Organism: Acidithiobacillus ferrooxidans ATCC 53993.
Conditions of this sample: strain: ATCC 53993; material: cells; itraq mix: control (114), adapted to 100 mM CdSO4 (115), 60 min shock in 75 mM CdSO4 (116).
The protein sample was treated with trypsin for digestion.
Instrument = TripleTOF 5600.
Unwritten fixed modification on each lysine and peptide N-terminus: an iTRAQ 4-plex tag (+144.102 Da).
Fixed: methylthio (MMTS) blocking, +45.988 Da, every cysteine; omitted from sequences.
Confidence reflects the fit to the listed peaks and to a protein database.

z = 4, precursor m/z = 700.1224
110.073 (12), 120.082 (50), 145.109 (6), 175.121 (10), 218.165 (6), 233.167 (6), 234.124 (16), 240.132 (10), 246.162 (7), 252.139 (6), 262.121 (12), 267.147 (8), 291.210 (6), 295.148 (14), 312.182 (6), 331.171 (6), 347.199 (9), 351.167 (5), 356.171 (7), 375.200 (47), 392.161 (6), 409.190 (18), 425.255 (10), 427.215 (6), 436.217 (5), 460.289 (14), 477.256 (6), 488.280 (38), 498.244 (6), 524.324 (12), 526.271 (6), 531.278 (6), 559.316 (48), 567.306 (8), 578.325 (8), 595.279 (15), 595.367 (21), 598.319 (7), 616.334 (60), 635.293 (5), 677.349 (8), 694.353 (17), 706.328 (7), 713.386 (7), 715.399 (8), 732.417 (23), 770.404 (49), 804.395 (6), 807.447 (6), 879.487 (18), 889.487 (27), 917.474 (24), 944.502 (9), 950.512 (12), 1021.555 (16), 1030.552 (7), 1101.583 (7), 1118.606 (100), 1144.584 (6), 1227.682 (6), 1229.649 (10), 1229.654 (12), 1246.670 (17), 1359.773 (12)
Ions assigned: 175.121 y1 +R, 312.182 y2 +H, 425.255 y3 +I, 524.324 y4 +V, 595.367 y5 +A, 732.417 y6 +H, 879.487 y7 +F, 950.512 y8 +A, 1021.555 y9 +A, 1118.606 y10 +P, 1246.670 y11 +Q, 1359.773 y12 +L, 375.200 b2 +TE, 488.280 b3 +I, 559.316 b4 +A, 616.334 b5 +G, 713.386 b6 +P, 770.404 b7 +G, 917.474 b8 +F, 1030.552 b9 +I, 1144.584 b10 +N, 295.148 y2-NH3, 578.325 y5-NH3, 715.399 y6-NH3, 1101.583 y10-NH3, 1229.654 y11-NH3, 598.319 b5-H2O, 218.165 a1, 347.199 a2, 460.289 a3, 240.132 int PAA, 110.073 Imm-H, 120.082 Imm-F, 145.109 intact tag
Top hit: TEIAGPGFINFFLQPAAFHAVIHR
Estimated probability: 0.99
Other contenders: none found
Modified residues: only the fixed ones
Elemental formula: C131[13C]3H197N34[15N]O31
Calculated mass: 2796.4986 Da
Precursor mass error: -13.6 ppm
Intensity explained: 73%
Bond coverage: 21 of 23
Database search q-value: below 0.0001
Protein match: Arginine--tRNA ligase (argS, B5EL87)
Location: 78-101
Species: Acidithiobacillus ferrooxidans
Measured neutral mass: 2796.460 Da